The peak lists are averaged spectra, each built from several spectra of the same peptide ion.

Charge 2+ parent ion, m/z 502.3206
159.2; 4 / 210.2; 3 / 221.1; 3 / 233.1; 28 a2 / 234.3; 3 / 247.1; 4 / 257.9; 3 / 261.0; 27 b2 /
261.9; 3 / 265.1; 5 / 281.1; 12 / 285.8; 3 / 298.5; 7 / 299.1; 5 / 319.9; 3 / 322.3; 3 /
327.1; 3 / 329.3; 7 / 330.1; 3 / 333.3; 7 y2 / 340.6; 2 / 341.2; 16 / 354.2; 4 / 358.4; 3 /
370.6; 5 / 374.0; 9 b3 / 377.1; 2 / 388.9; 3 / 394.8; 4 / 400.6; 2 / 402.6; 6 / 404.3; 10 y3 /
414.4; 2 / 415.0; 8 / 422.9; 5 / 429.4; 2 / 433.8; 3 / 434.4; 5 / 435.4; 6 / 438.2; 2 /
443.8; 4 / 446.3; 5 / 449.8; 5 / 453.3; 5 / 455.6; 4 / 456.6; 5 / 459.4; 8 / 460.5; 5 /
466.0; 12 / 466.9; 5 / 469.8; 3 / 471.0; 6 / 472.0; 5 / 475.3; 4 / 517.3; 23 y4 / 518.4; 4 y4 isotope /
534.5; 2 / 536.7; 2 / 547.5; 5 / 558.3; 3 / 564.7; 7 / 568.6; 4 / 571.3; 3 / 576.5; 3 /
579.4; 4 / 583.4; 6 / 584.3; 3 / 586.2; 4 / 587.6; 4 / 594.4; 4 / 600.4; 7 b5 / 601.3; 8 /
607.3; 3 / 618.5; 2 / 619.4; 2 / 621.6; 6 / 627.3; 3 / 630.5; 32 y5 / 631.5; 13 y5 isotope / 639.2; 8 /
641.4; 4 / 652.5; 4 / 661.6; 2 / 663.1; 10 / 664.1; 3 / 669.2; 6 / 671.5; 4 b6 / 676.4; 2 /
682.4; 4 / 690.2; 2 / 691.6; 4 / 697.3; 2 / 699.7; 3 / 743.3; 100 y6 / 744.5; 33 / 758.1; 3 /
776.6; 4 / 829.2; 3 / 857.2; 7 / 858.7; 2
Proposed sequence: FLLIIAWK
Assignment confidence: 99%
Lower-ranked matches: none
PTMs: none
Molecular formula: C53H82N10O9
Theoretical neutral mass: 1002.6266 Da
Share of listed intensity explained: 39%
Cleavages seen: 5 of 7
Source protein: Nucleoporin nup120 (nup120, O43044)
Protein positions: 361-368
Taxon: Schizosaccharomyces pombe

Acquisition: The sample is from Schizosaccharomyces pombe. Fragmentation was done with CID. The fragment scans are low resolution (about ±0.5 m/z).